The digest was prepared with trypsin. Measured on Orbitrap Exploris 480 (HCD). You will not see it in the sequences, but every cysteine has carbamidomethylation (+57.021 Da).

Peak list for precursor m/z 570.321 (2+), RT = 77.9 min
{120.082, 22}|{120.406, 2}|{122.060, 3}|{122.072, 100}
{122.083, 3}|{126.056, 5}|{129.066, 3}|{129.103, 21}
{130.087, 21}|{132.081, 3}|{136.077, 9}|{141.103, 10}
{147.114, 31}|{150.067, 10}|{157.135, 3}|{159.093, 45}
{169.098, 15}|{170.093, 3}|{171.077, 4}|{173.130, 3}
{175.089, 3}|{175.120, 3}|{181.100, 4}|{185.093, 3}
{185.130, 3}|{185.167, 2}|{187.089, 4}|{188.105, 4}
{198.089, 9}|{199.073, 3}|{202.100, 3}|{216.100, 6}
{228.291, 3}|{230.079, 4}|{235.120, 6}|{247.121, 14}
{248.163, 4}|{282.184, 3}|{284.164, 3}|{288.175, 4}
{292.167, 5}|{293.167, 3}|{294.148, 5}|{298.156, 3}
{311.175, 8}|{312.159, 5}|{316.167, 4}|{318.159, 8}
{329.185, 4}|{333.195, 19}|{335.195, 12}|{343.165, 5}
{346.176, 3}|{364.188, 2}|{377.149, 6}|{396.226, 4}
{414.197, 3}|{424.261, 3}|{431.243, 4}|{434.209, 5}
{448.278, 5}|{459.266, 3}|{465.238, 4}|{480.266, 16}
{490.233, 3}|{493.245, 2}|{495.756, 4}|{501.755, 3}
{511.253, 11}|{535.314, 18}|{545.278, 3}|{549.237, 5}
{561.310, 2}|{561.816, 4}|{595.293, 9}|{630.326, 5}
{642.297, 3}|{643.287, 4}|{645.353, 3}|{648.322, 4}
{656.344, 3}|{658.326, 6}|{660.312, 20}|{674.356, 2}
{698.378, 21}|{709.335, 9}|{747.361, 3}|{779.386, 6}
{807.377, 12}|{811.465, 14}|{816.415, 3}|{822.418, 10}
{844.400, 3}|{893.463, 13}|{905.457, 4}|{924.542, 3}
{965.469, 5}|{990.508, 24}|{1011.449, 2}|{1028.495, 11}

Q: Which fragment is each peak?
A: y1-H2O at 129.10, y1-NH3 at 130.09, immonium Y at 136.08, y1 at 147.11, a2 at 188.11, b2-H2O at 198.09, b2-NH3 at 199.07, b2 at 216.10, y2 at 248.16, b3-H2O at 311.18, b3-NH3 at 312.16, b3 at 329.19, y3 at 335.20, internal LYS at 364.19, b4-H2O at 424.26, y4 at 448.28, y5 at 535.31, prec-NH3(2+) at 561.82, b6-H2O at 674.36, y6 at 698.38, y7 at 811.47, y8 at 924.54

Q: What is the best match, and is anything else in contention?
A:
1) QSILYSLSTK (very high)

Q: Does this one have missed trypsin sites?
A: No site was missed.

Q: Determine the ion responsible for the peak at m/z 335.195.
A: The ion at m/z 335.195 is y3, corresponding to the last 3 residues (STK), charge 1+.

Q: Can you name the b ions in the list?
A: b2 and b3.